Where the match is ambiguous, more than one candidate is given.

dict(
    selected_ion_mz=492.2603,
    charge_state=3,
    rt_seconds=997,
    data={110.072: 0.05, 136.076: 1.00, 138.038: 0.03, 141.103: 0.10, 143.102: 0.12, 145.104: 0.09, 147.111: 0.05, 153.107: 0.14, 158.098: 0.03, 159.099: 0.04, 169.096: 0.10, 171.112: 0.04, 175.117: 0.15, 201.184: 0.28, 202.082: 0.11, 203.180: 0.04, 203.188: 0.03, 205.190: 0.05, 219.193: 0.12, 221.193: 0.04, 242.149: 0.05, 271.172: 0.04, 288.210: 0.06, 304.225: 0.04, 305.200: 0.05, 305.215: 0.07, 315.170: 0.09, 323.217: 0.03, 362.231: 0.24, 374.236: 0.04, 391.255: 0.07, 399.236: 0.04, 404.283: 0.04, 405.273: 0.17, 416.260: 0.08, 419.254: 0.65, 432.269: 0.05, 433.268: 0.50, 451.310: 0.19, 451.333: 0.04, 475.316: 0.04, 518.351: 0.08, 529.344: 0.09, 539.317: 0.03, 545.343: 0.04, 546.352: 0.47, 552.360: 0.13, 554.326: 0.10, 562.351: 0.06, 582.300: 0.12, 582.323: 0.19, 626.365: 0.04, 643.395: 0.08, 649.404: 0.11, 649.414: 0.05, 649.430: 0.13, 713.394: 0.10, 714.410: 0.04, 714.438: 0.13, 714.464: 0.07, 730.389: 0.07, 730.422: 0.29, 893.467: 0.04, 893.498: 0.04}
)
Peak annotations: imm Y at 136.08, y1+ at 175.12, y2-NH3+ at 271.17, cleaved tag at 305.22, a1+ at 391.26, y3-NH3+ at 399.24, y3+ at 416.26, b1+ at 419.25, y4+ at 529.34, a2+ at 554.33, b2+ at 582.32, y5-NH3+ at 626.37, y5+ at 643.40, y6-NH3+ at 713.39, y6+ at 730.42, y7+ at 893.50
Candidate: [iTRAQ8plex]-NYYSNLQIR - 0.99
Modifications: an iTRAQ 8-plex tag on the N-terminus
Monoisotopic mass: 1473.7883 Da
Precursor mass error: -19.8 ppm
Explained intensity: 39%
Backbone bonds with an ion: 7 of 8
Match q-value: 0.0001
Protein: Peroxidase (Ahy_B04g069825, A0A444ZDN9)
Measured neutral mass: 1473.759 Da

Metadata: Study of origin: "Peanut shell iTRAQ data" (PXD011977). The origin of the sample is Arachis hypogaea. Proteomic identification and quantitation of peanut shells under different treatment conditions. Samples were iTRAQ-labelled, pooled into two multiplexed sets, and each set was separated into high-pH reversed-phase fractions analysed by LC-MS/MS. Sample conditions: run type: fraction series; material: shell; extract: high-pH reversed-phase peptide fraction; itraq channels: mixed treatment conditions. For digestion, trypsin was used. MS used: TripleTOF 5600.